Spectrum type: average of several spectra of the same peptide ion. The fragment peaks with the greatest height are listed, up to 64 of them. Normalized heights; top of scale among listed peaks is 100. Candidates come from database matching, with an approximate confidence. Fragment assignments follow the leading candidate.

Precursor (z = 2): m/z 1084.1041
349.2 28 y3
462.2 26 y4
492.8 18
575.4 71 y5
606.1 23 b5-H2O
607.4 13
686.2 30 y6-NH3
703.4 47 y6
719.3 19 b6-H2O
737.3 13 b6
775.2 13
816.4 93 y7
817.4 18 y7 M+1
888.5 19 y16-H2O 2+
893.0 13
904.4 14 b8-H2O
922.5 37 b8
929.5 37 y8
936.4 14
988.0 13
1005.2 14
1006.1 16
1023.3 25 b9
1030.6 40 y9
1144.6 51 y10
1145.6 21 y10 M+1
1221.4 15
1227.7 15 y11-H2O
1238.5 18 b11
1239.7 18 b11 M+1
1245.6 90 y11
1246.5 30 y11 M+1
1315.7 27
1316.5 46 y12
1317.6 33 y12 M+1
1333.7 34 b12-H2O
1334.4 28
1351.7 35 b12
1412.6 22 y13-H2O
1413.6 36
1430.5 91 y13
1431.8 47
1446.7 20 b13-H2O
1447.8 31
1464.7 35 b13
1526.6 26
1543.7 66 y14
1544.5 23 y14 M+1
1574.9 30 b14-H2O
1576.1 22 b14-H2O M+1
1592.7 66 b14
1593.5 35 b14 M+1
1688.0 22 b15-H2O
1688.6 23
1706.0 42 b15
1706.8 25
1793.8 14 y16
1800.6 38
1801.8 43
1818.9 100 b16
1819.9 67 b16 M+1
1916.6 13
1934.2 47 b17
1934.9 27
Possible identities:
* FIISYLNATNTILQLLDSK [0.99]
Mods: none | Calculated mass: 2166.1936 Da | Backbone bonds with an ion: 14 of 18 | Protein: Uncharacterized helicase C694.02 (SPAC694.02, Q9P7T8) | Order not fixed by the main ion series: F1-I3, S4-Y5, S18-K19

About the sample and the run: Biological source: Schizosaccharomyces pombe. MS/MS fragmentation: CID. Fragment m/z values are accurate only to about 0.5.